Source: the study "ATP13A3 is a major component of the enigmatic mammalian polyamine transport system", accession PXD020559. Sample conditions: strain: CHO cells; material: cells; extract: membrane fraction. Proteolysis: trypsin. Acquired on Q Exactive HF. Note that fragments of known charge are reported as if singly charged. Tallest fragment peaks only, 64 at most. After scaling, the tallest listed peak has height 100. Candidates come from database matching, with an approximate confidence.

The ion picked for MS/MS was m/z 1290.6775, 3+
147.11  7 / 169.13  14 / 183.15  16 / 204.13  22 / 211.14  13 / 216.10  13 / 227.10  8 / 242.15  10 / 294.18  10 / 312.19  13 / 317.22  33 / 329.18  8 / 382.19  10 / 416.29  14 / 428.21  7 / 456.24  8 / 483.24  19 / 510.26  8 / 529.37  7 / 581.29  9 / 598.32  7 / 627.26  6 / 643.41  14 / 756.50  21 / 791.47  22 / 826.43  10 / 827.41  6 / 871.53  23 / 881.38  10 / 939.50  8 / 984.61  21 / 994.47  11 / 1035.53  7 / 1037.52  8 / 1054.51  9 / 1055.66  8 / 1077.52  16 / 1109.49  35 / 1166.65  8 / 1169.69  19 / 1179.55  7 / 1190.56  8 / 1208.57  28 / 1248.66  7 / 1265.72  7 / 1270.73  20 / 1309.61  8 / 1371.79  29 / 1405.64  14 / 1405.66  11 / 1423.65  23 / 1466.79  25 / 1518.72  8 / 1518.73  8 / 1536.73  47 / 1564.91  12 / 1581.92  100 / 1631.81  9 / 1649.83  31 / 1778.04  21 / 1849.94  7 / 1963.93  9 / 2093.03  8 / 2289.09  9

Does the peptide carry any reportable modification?
No, nothing to report.

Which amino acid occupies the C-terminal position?
K, lysine.

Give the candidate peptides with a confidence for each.
MIHTPDADLDVTNILQADEPVPLTTNALDLNLVLGK 0.99

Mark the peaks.
147.11 is y1; 183.15 is internal PL-CO; 204.13 is y2; 211.14 is internal PL; 216.10 is internal TN; 227.10 is internal EP; 242.15 is internal LQ; 294.18 is internal PVP; 312.19 is internal PLT; 317.22 is y3; 329.18 is internal TNI; 382.19 is b3; 416.29 is y4; 456.24 is internal LDLN; 483.24 is b4; 529.37 is y5; 598.32 is internal PLTTNA; 643.41 is y6; 756.50 is y7; 791.47 is y15(2+); 871.53 is y8; 881.38 is b8; 984.61 is y9; 994.47 is b9; 1109.49 is b10; 1169.69 is y11; 1190.56 is b11-H2O; 1208.57 is b11; 1270.73 is y12; 1309.61 is b12; 1371.79 is y13; 1405.64 is b13-H2O; 1423.65 is b13; 1518.73 is b14-H2O; 1536.73 is b14; 1581.92 is y15; 1631.81 is b15-H2O; 1649.83 is b15; 1778.04 is y17; 1963.93 is b18

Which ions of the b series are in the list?
b3, b4, b8, b9, b10, b11, b12, b13, b14, b15 and b18.